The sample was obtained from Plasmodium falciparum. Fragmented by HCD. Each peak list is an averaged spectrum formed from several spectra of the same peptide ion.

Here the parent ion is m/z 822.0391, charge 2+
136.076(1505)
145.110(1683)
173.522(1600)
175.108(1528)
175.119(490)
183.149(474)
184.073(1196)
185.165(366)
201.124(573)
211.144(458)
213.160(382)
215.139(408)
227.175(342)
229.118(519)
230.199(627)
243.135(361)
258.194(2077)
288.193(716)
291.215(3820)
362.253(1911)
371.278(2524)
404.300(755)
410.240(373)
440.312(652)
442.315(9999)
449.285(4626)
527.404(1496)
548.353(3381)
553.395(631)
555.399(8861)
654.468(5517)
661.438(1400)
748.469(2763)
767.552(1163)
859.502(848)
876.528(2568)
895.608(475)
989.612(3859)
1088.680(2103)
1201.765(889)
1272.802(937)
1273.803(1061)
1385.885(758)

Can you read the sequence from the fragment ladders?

The neutral mass calculated from the precursor m/z 822.0391 and charge 2+ is 1642.064 Da.

y ladder from the C-terminus, baseline water + proton = 19.018:
y1 291.215: +272.197 = K(+144.10)
y2 362.253: +71.038 = A
y3 449.285: +87.032 = S
y4 548.353: +99.068 = V
y5 661.438: +113.085 = L/I
y6 748.469: +87.031 = S
y7 876.528: +128.059 = Q
y8 989.612: +113.084 = L/I
y9 1088.680: +99.068 = V
y10 1201.765: +113.085 = L/I
y11 1272.802: +71.037 = A
y12 1385.885: +113.083 = L/I
MH+ exceeds the last y ion by 257.19, corresponding to L/I with the terminal +144.10

b series read N-terminus first; origin at a proton (1.007):
b1 258.194: +257.187 = L/I with the terminal +144.10
b2 371.278: +113.084 = L/I
b3 442.315: +71.037 = A
b4 555.399: +113.084 = L/I
b5 654.468: +99.069 = V
b6 767.552: +113.084 = L/I
b7 895.608: +128.056 = Q

(itraq4)-LIALVIQSIVSAK(itraq4) matches; calculated mass 1642.064 Da. Telling L from I takes more than these masses.

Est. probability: 99%
Fragment ions:
291.22 → y1
362.25 → y2
449.29 → y3
548.35 → y4
661.44 → y5
748.47 → y6
876.53 → y7
989.61 → y8
1088.68 → y9
1201.77 → y10
1272.80 → y11
1385.89 → y12
258.19 → b1
371.28 → b2
442.32 → b3
555.40 → b4
654.47 → b5
767.55 → b6
895.61 → b7
859.50 → y7-NH3
230.20 → a1
527.40 → a4
185.17 → internal LV-CO
201.12 → internal SI
213.16 → internal LV
145.11 → cleaved tag
1273.80 → y11 isotope